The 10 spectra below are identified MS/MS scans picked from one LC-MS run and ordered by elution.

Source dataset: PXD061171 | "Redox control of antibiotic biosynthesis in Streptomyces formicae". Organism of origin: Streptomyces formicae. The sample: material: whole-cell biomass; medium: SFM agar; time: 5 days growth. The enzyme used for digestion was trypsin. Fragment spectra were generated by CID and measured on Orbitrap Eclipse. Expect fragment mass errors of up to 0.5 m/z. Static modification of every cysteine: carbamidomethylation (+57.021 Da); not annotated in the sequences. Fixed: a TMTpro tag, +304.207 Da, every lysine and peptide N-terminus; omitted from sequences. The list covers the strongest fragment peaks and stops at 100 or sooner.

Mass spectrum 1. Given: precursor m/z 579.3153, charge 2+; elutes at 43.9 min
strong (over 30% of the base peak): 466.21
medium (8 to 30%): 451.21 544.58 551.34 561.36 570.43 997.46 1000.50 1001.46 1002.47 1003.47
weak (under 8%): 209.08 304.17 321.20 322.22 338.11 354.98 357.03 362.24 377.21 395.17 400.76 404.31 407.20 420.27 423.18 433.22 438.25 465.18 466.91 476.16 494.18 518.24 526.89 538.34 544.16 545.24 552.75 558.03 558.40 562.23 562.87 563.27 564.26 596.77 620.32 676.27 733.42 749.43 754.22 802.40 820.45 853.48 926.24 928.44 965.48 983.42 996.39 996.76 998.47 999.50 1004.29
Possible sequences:
1. GGGSLGSYR: 90%
Elemental formula: C43[13C]7H81N13[15N]2O16
Error: -0.1 ppm
Neutral mass: 1156.616 Da
Assignments: 338.11 (y2) | 407.20 (y3-H2O) | 570.43 (parent-H2O^2) | 676.27 (b5) | 820.45 (b7) | 983.42 (b8)

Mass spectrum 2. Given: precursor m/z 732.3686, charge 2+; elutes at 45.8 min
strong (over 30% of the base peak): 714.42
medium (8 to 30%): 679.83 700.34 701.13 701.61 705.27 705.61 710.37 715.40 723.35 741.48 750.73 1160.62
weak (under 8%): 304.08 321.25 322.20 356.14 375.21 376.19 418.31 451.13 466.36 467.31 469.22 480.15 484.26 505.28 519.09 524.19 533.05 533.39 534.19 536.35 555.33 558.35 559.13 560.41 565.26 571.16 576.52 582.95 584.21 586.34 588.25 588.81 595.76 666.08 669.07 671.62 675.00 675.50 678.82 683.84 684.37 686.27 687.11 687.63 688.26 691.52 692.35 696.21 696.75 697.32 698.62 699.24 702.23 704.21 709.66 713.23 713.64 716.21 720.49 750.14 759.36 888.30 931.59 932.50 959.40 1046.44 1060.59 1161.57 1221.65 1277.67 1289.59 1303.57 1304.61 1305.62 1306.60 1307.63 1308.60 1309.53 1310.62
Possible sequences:
1. LSAEPEGGDER: 90%
Elemental formula: C54[13C]7H99N15[15N]2O24
Error: +0.1 ppm
Neutral mass: 1462.723 Da
Assignments: 304.08 (y2) | 418.31 (b1) | 533.39 (y5) | 705.61 (b4) | 723.35 (parent-H2O^2) | 741.48 (y7-H2O) | 759.36 (y7) | 931.59 (b6) | 932.50 (b6+i) | 1046.44 (y10) | 1160.62 (b9) | 1161.57 (b9+i)

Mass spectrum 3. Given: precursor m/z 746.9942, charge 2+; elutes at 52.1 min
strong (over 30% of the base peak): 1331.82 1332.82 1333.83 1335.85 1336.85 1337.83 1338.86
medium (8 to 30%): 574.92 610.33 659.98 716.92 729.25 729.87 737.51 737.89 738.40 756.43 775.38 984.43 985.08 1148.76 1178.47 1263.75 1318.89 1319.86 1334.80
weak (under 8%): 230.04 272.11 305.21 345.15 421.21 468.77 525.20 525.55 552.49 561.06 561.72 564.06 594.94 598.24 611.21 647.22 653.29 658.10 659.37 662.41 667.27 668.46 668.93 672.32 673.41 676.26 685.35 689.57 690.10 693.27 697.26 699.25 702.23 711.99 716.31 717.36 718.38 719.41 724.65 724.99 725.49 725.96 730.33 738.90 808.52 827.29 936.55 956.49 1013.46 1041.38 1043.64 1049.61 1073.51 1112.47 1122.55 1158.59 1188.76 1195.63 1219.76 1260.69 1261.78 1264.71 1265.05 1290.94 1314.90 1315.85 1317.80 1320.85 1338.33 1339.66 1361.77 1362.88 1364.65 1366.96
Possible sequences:
1. KAQLVAVR: 90%
Elemental formula: C55[13C]14H123N15[15N]4O16
Error: -0.5 ppm
Neutral mass: 1491.974 Da
Assignments: 345.15 (y3) | 574.92 (b5^2) | 610.33 (b6^2) | 659.98 (b7^2) | 668.46 (y6-NH3) | 685.35 (y6) | 737.51 (b1) | 737.89 (parent-H2O^2) | 756.43 (y7) | 808.52 (b2) | 936.55 (b3) | 1049.61 (b4) | 1148.76 (b5) | 1219.76 (b6) | 1318.89 (b7) | 1319.86 (b7+i)

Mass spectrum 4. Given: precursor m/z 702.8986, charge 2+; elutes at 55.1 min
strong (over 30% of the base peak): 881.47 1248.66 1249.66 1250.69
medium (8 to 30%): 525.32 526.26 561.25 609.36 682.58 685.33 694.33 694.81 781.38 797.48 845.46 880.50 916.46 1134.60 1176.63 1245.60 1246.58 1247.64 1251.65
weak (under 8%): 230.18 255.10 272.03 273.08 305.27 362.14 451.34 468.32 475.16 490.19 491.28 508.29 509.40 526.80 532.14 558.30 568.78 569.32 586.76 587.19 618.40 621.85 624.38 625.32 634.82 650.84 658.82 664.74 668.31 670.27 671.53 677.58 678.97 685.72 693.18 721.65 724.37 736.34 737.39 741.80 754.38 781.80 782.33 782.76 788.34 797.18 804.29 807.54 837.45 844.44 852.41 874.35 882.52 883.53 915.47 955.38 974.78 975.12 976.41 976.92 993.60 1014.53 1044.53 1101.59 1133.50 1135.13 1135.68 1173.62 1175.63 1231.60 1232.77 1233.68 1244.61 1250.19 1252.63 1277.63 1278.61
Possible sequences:
1. GQAGYVPGVPR: 90%
Elemental formula: C57[13C]7H102N16[15N]2O17
Error: -1.4 ppm
Neutral mass: 1403.783 Da
Assignments: 255.10 (y2-NH3) | 272.03 (y2) | 362.14 (b1) | 490.19 (b2) | 508.29 (y5-NH3) | 525.32 (y5) | 561.25 (b3) | 618.40 (b4) | 624.38 (y6) | 694.81 (parent-NH3^2) | 781.38 (b5) | 844.44 (y8) | 880.50 (b6) | 915.47 (y9) | 1133.50 (b9)

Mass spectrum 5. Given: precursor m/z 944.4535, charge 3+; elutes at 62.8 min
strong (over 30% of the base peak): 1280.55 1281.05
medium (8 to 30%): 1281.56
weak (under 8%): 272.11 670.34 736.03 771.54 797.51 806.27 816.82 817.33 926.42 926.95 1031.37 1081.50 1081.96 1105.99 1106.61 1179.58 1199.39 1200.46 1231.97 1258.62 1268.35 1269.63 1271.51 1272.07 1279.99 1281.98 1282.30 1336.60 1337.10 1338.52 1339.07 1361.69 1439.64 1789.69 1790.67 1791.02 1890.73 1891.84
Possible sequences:
1. SYDTPPPALDRDAEYSQFSDPR: 90%
Elemental formula: C118[13C]7H184N30[15N]2O43
Error: +0.6 ppm
Neutral mass: 2830.339 Da
Assignments: 272.11 (y2) | 670.34 (b3) | 736.03 (y12^2) | 771.54 (b4) | 816.82 (b12^2) | 1081.96 (y19^2) | 1199.39 (y10) | 1200.46 (y10+i) | 1271.51 (b20-H2O^2) | 1280.55 (b20^2) | 1361.69 (b10)

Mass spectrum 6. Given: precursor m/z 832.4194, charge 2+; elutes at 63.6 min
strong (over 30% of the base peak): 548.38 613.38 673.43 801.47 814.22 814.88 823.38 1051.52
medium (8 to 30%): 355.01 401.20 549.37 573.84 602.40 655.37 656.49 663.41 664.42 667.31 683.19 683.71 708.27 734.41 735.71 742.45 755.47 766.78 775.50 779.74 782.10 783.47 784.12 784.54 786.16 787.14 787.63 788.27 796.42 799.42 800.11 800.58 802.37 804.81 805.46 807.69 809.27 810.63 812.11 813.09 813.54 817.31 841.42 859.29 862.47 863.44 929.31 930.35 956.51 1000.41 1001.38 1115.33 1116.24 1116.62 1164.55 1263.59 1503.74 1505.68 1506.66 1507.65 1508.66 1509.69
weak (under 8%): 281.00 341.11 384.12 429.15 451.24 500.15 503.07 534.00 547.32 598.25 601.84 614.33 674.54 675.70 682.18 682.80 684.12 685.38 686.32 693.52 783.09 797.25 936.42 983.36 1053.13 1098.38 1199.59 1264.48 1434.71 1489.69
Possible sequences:
1. CQDDLDIVPER: 90%
Elemental formula: C63[13C]7H115N17[15N]2O25S
Error: +2.1 ppm
Neutral mass: 1662.824 Da
Assignments: 384.12 (y3-NH3) | 401.20 (y3) | 500.15 (y4) | 613.38 (y5) | 614.33 (y5+i) | 708.27 (b3) | 841.42 (y7) | 936.42 (b5) | 956.51 (y8) | 1051.52 (b6) | 1164.55 (b7) | 1199.59 (y10) | 1263.59 (b8) | 1264.48 (b8+i) | 1489.69 (b10)

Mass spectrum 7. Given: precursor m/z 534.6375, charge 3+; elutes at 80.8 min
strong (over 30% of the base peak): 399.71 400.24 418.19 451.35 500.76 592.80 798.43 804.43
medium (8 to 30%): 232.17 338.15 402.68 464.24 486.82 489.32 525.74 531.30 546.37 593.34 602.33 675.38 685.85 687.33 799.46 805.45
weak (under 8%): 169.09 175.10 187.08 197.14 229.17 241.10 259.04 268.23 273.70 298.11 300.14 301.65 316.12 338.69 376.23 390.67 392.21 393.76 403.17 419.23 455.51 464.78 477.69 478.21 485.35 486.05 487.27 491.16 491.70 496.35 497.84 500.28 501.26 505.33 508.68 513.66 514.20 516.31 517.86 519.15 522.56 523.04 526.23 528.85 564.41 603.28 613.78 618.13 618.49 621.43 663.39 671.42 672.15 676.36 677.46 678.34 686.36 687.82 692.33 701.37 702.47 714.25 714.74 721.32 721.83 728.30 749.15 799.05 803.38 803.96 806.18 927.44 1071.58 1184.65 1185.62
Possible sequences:
1. ALGEEPVALWGR: 99%
Elemental formula: C67[13C]7H117N17[15N]2O20
Error: +0.6 ppm
Neutral mass: 1600.891 Da
Assignments: 232.17 (y2) | 338.15 (b4^2) | 376.23 (b1) | 399.71 (y7^2) | 402.68 (b5^2) | 418.19 (y3) | 419.23 (y3+i) | 451.35 (b6^2) | 464.24 (y8^2) | 489.32 (b2) | 500.76 (b7^2) | 531.30 (y4) | 546.37 (b3) | 592.80 (b9^2) | 602.33 (y5) | 603.28 (y5+i) | 613.78 (y11^2) | 675.38 (b4) | 676.36 (b4+i) | 685.85 (b10^2) | 701.37 (y6) | 798.43 (y7) | 804.43 (b5) | 805.45 (b5+i) | 1071.58 (b8) | 1184.65 (b9) | 1185.62 (b9+i)

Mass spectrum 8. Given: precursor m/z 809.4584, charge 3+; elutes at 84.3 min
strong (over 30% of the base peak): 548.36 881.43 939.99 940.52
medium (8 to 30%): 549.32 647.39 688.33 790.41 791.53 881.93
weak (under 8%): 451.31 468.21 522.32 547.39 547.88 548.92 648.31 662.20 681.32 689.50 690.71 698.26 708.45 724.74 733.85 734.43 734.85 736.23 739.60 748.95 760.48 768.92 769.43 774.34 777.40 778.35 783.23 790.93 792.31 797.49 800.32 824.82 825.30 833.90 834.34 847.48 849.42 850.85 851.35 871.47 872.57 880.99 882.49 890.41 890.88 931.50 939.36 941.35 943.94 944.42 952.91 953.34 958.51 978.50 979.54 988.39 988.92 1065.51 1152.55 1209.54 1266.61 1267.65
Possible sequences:
1. TAGSEGTGSTIEALSLVPK: 90%
Elemental formula: C93[13C]14H182N22[15N]4O36
Error: -1.1 ppm
Neutral mass: 2425.353 Da
Assignments: 451.31 (y1) | 548.36 (y2) | 647.39 (y3) | 648.31 (y3+i) | 688.33 (y10^2) | 733.85 (b13^2) | 760.48 (y4) | 790.41 (b14^2) | 833.90 (b15^2) | 881.43 (b16-H2O^2) | 939.99 (b17^2) | 979.54 (b18-H2O^2) | 1266.61 (b11) | 1267.65 (b11+i)

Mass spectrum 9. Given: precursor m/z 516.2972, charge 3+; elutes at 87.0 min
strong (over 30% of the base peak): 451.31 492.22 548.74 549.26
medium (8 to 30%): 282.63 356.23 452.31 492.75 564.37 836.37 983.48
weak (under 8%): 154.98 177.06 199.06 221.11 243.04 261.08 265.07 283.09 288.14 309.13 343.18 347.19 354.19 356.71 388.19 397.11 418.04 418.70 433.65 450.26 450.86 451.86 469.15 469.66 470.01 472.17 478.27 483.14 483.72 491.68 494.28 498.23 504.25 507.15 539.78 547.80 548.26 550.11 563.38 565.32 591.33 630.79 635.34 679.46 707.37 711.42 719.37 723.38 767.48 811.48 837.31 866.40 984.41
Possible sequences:
1. TWDEFLK: 99%
Elemental formula: C61[13C]14H113N11[15N]4O19
Error: +0.6 ppm
Neutral mass: 1545.870 Da
Assignments: 282.63 (y2^2) | 356.23 (y3^2) | 418.70 (b4^2) | 451.31 (y1) | 478.27 (y5^2) | 492.22 (b5^2) | 548.74 (b6^2) | 564.37 (y2) | 565.32 (y2+i) | 679.46 (a3) | 711.42 (y3) | 836.37 (b4) | 837.31 (b4+i) | 983.48 (b5) | 984.41 (b5+i)

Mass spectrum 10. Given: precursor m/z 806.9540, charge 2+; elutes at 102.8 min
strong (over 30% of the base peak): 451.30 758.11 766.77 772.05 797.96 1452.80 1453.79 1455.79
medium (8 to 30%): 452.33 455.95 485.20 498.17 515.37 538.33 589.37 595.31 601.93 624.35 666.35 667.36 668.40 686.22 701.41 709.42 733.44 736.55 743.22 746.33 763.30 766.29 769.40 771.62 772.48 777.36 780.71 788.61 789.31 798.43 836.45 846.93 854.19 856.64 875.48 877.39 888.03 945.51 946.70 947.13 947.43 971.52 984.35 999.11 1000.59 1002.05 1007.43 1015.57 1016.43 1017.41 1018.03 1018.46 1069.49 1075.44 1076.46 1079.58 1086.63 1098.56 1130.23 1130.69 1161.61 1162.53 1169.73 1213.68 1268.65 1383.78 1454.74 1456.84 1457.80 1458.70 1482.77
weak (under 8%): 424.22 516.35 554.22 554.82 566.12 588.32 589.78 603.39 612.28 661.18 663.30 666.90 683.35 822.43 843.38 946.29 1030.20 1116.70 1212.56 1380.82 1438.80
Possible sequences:
1. FQELFEAVGIR: 90%
Elemental formula: C69[13C]7H118N16[15N]2O20
Error: -0.7 ppm
Neutral mass: 1611.893 Da
Assignments: 424.22 (a1) | 452.33 (b1) | 515.37 (y5) | 516.35 (y5+i) | 709.42 (b3) | 797.96 (parent-H2O^2) | 822.43 (b4) | 1015.57 (y9-H2O) | 1098.56 (b6) | 1161.61 (y10) | 1162.53 (y10+i) | 1169.73 (b7) | 1268.65 (b8) | 1438.80 (b10)